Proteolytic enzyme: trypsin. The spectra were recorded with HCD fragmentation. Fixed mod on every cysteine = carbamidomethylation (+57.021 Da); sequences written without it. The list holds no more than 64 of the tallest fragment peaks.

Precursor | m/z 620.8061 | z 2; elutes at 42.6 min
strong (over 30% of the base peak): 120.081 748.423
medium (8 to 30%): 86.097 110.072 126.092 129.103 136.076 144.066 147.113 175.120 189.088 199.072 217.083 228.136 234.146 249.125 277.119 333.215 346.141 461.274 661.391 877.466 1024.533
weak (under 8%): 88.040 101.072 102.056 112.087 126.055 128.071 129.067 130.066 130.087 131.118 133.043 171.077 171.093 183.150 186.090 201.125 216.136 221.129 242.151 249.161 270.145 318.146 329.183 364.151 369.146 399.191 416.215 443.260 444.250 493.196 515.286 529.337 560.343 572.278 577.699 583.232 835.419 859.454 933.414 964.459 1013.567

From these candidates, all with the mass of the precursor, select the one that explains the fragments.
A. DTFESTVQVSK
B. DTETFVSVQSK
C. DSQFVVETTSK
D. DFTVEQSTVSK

A. Looking at matched b and y ions, we get 12 for A, 5 for B, 2 for C and 5 for D.

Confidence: 99%
Ions assigned:
y(1): 147.113
y(2): 234.146
y(3): 333.215
y(4): 461.274
y(5): 560.343
y(6): 661.391
y(7): 748.423
y(8): 877.466
y(9): 1024.533
b(2): 217.083
b(3): 364.151
b(4): 493.196
y(1)-H2O: 129.103
y(1)-NH3: 130.087
y(2)-H2O: 216.136
y(4)-H2O: 443.260
y(4)-NH3: 444.250
y(8)-H2O: 859.454
b(2)-H2O: 199.072
b(3)-H2O: 346.141
a(1): 88.040
a(2): 189.088
int TV: 201.125
int TF-CO: 221.129
int VQ: 228.136
int TF: 249.125
int FE: 277.119
int TVQ: 329.183
int STVQ: 416.215
imm Q: 101.072
imm E: 102.056
imm F: 120.081